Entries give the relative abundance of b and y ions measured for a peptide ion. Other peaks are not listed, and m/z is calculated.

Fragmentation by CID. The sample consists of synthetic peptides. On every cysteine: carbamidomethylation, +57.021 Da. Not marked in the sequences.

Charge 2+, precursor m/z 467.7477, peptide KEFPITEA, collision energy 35
```
- 219.098, 7 <y2>
- 258.145, 2 <b2>
- 320.145, 18 <y3>
- 358.703, 4 <b6++>
- 405.213, 31 <b3>
- 423.224, 100 <b7++>
- 433.229, 1 <y4>
- 502.266, 1 <b4>
- 530.282, 32 <y5>
- 615.350, 33 <b5>
- 677.350, 5 <y6>
- 716.398, 27 <b6>
- 845.440, 22 <b7>
```

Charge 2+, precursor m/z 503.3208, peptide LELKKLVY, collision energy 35
```
- 182.081, 37 <y1>
- 242.660, 7 <b4++>
- 243.134, 78 <b2>
- 281.150, 13 <y2>
- 306.708, 2 <b5++>
- 325.715, 7 <y5++>
- 356.218, 11 <b3>
- 363.250, 1 <b6++>
- 382.257, 76 <y6++>
- 394.234, 2 <y3>
- 412.784, 66 <b7++>
- 446.779, 23 <y7++>
- 484.313, 6 <b4>
- 522.329, 19 <y4>
- 612.408, 8 <b5>
- 650.424, 29 <y5>
- 725.492, 21 <b6>
- 763.508, 100 <y6>
- 824.560, 67 <b7>
- 892.550, 7 <y7>
```

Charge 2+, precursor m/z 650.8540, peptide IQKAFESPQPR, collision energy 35
```
- 242.150, 20 <b2>
- 272.172, 5 <y2>
- 370.245, 10 <b3>
- 400.230, 1 <y3>
- 441.282, 29 <b4>
- 497.283, 21 <y4>
- 530.283, 100 <y9++>
- 563.798, 2 <b10++>
- 584.315, 52 <y5>
- 588.350, 11 <b5>
- 594.312, 10 <y10++>
- 713.358, 31 <y6>
- 717.393, 24 <b6>
- 804.425, 8 <b7>
- 860.426, 74 <y7>
- 931.463, 82 <y8>
- 1029.536, 7 <b9>
- 1059.558, 37 <y9>
```